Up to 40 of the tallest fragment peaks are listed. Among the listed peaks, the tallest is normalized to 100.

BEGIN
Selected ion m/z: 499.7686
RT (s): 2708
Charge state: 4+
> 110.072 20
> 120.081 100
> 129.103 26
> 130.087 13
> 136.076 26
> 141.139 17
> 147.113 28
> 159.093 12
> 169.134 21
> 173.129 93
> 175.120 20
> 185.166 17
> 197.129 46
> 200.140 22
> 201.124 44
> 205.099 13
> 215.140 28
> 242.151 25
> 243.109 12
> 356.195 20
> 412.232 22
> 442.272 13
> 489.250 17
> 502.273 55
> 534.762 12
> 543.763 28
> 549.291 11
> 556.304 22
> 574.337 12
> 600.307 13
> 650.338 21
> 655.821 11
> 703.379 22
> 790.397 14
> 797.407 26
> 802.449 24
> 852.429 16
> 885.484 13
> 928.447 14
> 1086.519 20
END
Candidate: SIIQNIQIGTMFTHHQK
Probability correct: 99%
Mods: none
Chemical formula: C88H142N26O25S
Matched intensity: 58%
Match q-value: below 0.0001
Measured neutral mass: 1995.045 Da
Stretches of unproven order: S1-I2, I3-Q4, N5-Q7, G9-T10, H15-Q16
What each peak is: H immonium 110.072 | F immonium 120.081 | y1-H2O 129.103 | y1-NH3 130.087 | y1 147.113 | a2 173.129 | b2 201.124 | IQ internal 242.151 | QN internal 243.109 | IQN internal 356.195 | y3 412.232 | b4 442.272 | y9-H2O++ 534.762 | y9++ 543.763 | y4 549.291 | y10++ 600.307 | y5 650.338 | y11-NH3++ 655.821 | y6 797.407 | y7 928.447 | y9 1086.519

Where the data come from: The digest was prepared with trypsin. Note that fragmentation was by HCD.